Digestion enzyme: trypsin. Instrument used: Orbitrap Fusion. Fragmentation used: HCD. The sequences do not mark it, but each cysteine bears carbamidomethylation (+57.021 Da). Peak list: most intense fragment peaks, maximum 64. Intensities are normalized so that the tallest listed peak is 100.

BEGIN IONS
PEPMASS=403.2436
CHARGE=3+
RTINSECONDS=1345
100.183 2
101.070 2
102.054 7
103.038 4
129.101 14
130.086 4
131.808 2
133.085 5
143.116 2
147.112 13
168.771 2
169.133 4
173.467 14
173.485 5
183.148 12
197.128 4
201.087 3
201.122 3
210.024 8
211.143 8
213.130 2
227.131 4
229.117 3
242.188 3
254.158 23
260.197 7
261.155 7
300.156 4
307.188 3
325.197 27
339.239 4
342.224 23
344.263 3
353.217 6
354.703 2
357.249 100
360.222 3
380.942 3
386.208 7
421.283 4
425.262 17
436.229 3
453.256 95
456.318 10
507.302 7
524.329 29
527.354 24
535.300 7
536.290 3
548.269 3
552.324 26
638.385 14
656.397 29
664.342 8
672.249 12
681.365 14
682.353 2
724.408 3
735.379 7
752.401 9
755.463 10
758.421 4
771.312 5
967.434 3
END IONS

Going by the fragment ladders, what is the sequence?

Precursor at m/z 403.2436 and 3+, hence neutral mass 1206.709 Da.

y-ion ladder, read starting at the C-terminus, from H2O plus a proton (19.018):
y1 147.112: +128.094 = K
y2 260.197: +113.085 = L/I
y3 357.249: +97.052 = P
y4 456.318: +99.069 = V
y5 527.354: +71.036 = A
y6 656.397: +129.043 = E
y7 755.463: +99.066 = V
How far from the last y ion to MH+? 452.25 = a gap, left open

b series, read from the N-terminus, beginning at a proton (1.007):
b2 254.158: +253.151 = a gap that may be P + R (this step gives no order)
b3 325.197: +71.039 = A
b4 453.256: +128.059 = Q
b5 552.324: +99.068 = V
b6 681.365: +129.041 = E
b7 752.401: +71.036 = A

These steps get as far as (253.151 Da)AQVEAVPLK, leaving the gaps open. Leu and Ile weigh the same, so both are written L.

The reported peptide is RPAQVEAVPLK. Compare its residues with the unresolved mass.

- RP: calculated 253.154, observed 253.151
Whole peptide: calculated 1206.708 Da, measured 1206.709.

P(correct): 0.99
Annotation: 101.07 Q immonium, 102.05 E immonium, 129.10 y_1-H2O, 130.09 y_1-NH3, 147.11 y_1, 169.13 internal-VP-CO, 183.15 internal-PL-CO, 197.13 internal-VP, 201.09 internal-EA, 201.12 internal-VE-CO, 211.14 internal-PL, 227.13 b_4++, 229.12 internal-VE, 242.19 y_2-H2O, 254.16 b_2, 260.20 y_2, 300.16 internal-VEA, 307.19 b_3-H2O, 325.20 b_3, 339.24 y_3-H2O, 357.25 y_3, 425.26 a_4, 436.23 b_4-NH3, 453.26 b_4, 456.32 y_4, 524.33 a_5, 527.35 y_5, 535.30 b_5-NH3, 552.32 b_5, 638.39 y_6-H2O, 656.40 y_6, 664.34 b_6-NH3, 681.37 b_6, 724.41 a_7, 735.38 b_7-NH3, 752.40 b_7, 755.46 y_7